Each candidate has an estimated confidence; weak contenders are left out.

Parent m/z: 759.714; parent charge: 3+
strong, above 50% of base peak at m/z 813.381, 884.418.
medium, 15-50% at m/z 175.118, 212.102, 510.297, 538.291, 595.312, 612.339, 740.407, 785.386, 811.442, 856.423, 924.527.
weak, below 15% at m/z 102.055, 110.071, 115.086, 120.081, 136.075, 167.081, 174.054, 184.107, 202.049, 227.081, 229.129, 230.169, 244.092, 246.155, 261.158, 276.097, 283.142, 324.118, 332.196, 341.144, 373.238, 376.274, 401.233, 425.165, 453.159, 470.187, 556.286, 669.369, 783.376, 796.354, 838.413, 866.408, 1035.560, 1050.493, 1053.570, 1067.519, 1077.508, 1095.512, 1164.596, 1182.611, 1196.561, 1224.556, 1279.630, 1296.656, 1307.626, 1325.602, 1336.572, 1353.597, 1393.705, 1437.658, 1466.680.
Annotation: 175.118 y1 +R, 246.155 y2 +A, 556.286 y4 +FY, 669.369 y5 +L, 740.407 y6 +A, 811.442 y7 +A, 924.527 y8 +L, 1053.570 y9 +E, 1182.611 y10 +E, 1296.656 y11 +N, 1393.705 y12 +P, 401.233 b2 +(tmt)-GN, 538.291 b3 +H, 595.312 b4 +G, 813.381 b5 +W(diox), 884.418 b6 +A, 1095.512 b8 +PN, 1224.556 b9 +E, 1353.597 b10 +E, 1466.680 b11 +L, 229.129 y2-NH3, 1035.560 y9-H2O, 1164.596 y10-H2O, 1279.630 y11-NH3, 796.354 b5-NH3, 866.408 b6-H2O, 1077.508 b8-H2O, 1336.572 b10-NH3, 373.238 a2, 510.297 a3, 785.386 a5, 856.423 a6, 1067.519 a8, 1196.561 a9, 1325.602 a10, 184.107 internal PN-CO, 212.102 internal PN, 244.092 internal NE, 261.158 internal LF, 276.097 internal GW(diox), 283.142 internal APN, 332.196 internal ALF, 341.144 internal PNE, 470.187 internal PNEE, 102.055 immonium E, 110.071 immonium H, 120.081 immonium F, 136.075 immonium Y, 230.169 cleaved tag
Top candidate: (tmt)-GNHGW(diox)APNEELAALFYAR 90%
PTMs: a TMT 6/10/11-plex tag on the N-terminus and dioxidation on W5 | Calculated mass: 2276.1177 Da | Intensity explained: 87% | Backbone bonds with an ion: 15 of 17 | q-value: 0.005 | Precursor neutral mass: 2276.120 Da | Order not fixed by the main ion series: G1-N2, F15-Y16

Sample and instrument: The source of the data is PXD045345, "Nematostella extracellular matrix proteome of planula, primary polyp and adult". organism=Nematostella vectensis. Experimental condition: material: decellularized mesoglea (extracellular matrix). The digesting enzyme was trypsin. Mass spectrometer: Q Exactive.